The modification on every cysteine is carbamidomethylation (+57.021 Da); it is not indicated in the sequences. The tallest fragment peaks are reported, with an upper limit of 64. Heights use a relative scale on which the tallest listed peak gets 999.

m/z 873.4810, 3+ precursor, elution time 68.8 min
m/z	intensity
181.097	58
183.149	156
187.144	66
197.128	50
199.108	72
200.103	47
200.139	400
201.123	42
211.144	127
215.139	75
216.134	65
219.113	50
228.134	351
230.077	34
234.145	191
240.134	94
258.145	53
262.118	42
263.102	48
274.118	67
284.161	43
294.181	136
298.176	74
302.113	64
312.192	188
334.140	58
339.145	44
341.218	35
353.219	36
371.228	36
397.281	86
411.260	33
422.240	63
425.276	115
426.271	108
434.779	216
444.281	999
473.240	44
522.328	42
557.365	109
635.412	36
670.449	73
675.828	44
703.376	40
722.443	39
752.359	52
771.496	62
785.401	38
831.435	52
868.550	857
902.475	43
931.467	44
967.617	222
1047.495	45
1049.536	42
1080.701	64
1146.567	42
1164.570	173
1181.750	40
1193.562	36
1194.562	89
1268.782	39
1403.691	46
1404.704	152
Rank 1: EKINFAQAFDWSTIVPTLLPLSK
Match confidence: 99%
Mods: none
Molecular formula: C124H192N28O34
Monoisotopic mass: 2617.4156 Da
Explained intensity: 87%
Bonds covered: 17 of 22
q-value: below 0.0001
Protein match: Extracellular protein (VSAL_II0252, B6EQM9)
Protein's organism: Aliivibrio salmonicida
Assigned peaks: y2 234.15; y4 444.28; y5 557.37; y6 670.45; y7 771.50; y8 868.55; y8^2+ 434.78; y9 967.62; y10 1080.70; y11 1181.75; y12 1268.78; b2 258.15; b3 371.23; b6 703.38; b7 831.44; b8 902.48; b9 1049.54; b10 1164.57; b11^2+ 675.83; y2-H2O 216.13; y4-H2O 426.27; b2-H2O 240.13; b3-H2O 353.22; b10-H2O 1146.57; int. PT-H2O 181.10; int. LP-CO 183.15; int. TI-CO 187.14; int. VP 197.13; int. PT 199.11; int. AQ 200.10; int. IN-CO 200.14; int. LS 201.12; int. LP 211.14; int. TI 215.14; int. FA 219.11; int. IN 228.13; int. NF 262.12; int. FD 263.10; int. WS 274.12; int. PTL-H2O 294.18; int. VPT 298.18; int. DW 302.11; int. PTL 312.19; int. AFD 334.14; int. TIVP 411.26; int. PTLL 425.28; int. PTLLP 522.33; int. PTLLPL 635.41

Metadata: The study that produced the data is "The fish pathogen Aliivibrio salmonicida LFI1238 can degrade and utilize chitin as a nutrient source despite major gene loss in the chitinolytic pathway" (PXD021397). The analysed material came from Aliivibrio salmonicida LFI1238. Sample details: strain: LFI1238; medium: minimal medium with 1% beta-chitin as sole carbon source; time: mid-exponential phase. Protein digestion was performed with trypsin. Measured on Q Exactive (HCD).